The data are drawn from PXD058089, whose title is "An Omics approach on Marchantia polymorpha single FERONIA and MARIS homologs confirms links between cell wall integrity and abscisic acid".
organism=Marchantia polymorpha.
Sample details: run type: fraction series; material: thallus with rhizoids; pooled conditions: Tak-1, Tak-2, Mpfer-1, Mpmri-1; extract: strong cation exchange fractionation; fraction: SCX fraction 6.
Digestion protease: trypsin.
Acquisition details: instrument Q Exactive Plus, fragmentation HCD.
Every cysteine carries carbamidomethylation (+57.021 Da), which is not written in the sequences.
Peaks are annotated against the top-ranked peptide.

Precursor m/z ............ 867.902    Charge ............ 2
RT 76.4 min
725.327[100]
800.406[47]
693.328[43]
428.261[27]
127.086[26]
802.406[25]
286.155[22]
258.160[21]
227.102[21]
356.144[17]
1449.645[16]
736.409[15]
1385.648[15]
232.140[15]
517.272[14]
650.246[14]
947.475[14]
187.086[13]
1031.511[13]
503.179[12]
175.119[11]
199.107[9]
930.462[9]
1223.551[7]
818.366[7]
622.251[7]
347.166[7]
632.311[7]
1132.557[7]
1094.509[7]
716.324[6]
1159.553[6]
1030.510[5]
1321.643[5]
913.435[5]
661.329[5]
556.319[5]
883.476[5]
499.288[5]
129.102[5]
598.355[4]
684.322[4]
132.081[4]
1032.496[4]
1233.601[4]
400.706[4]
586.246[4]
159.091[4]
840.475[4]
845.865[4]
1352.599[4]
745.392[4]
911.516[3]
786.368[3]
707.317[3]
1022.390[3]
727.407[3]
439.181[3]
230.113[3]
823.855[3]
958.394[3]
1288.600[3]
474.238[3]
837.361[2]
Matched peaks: Imm-W = 159.091, y1 = 175.119, int(PE-CO) = 199.107, int(PE) = 227.102, y2 = 232.140, a2 = 258.160, b2 = 286.155, int(PEE) = 356.144, y7++ = 400.706, y4 = 428.261, y8++ = 474.238, int(PEEM[Oxidation]) = 503.179, y5 = 556.319, int(PEEM[Oxidation]F) = 650.246, y12-CH4SO++ = 693.328, y12-H2O++ = 716.324, y12++ = 725.327, y7-CH4SO = 736.409, y13-CH4SO++ = 786.368, y7 = 800.406, y13++ = 818.366, y8-CH4SO = 883.476, y8 = 947.475, y9-CH4SO = 1030.510, y9 = 1094.509, y10-CH4SO = 1159.553, y10 = 1223.551, y11-CH4SO = 1288.600, y11 = 1352.599, y12-CH4SO = 1385.648, y12 = 1449.645
Candidate peptides:
- VWPEEM[Oxidation]FPM[Oxidation]QPVGR	high, 99%
Modified residues: oxidation on M6 and oxidation on M9 | Bond coverage: 11 of 13 | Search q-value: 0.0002 | Precursor neutral mass: 1733.789 Da | Residues whose order the peaks leave open: P8-M9, P11-V12